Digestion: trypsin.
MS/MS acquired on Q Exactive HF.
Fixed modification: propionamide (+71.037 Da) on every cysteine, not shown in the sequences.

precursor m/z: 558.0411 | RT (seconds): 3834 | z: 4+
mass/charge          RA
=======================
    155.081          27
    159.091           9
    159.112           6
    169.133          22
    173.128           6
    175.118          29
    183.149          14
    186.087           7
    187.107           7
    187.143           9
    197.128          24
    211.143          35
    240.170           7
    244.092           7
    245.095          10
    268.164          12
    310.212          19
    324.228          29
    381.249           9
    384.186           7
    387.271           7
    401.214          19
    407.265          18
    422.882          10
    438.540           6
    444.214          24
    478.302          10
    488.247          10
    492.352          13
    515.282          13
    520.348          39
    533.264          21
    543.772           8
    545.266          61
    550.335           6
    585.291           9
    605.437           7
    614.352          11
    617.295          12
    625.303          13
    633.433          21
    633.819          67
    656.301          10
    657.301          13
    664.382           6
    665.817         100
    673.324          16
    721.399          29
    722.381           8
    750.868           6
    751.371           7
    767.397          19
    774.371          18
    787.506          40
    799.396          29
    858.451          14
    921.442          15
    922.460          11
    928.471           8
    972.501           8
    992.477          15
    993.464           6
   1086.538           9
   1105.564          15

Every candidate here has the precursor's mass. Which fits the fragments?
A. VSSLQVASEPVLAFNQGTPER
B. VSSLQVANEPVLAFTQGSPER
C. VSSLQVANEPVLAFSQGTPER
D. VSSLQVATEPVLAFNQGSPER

B: VSSLQVANEPVLAFTQGSPER.

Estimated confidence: 99%
Matched peaks: y1 (175.118) | y3 (401.214) | y4 (488.247) | y5 (545.266) | y6 (673.324) | y7 (774.371) | y8 (921.442) | y9 (992.477) | y10 (1105.564) | b2 (187.107) | b5 (515.282) | b6 (614.352) | b9 (928.471) | y3-NH3 (384.186) | y6-NH3 (656.301) | y15-H2O++ (799.396) | a2 (159.112) | int PVL (310.212) | int PVLA (381.249)